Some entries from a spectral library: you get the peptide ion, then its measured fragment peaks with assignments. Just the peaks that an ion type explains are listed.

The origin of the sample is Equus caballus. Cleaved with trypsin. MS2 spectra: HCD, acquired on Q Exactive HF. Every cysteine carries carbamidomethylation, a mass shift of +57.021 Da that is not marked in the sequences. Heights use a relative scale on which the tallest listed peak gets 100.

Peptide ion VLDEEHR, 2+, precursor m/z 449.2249
110.071 12 imm(H)
175.119 26 y1
185.165 50 a2
213.160 13 b2
312.177 12 y2
399.692 15 y6²⁺
441.217 13 y3
552.251 4 y4-H2O
570.260 17 y4
668.266 6 y5-NH3
685.289 100 y5
798.374 37 y6
Match probability: 99%

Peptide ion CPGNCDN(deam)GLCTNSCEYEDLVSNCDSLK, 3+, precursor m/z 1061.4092
262.086 5 int(CT)
290.081 9 int(CE)
293.113 7 int(EY)
347.230 10 y3
377.114 6 int(SCE)
408.141 12 int(YED)
429.156 6 b4
453.142 5 int(CEY)
462.255 7 y4
622.287 14 y5
704.213 9 b6
736.330 19 y6
819.243 7 b7
823.361 100 y7
876.259 7 b8
922.431 40 y8
971.335 11 b9-H2O
972.325 8 b9-NH3
989.348 25 b9
1035.516 16 y9
1131.367 6 b10-H2O
1132.338 5 b10-NH3
1149.380 14 b10
1232.400 5 b11-H2O
1250.422 6 b11
1261.567 5 y11-H2O
1279.584 18 y11
1364.457 8 b12
1442.651 15 y12
1571.681 6 y13
Match probability: 98%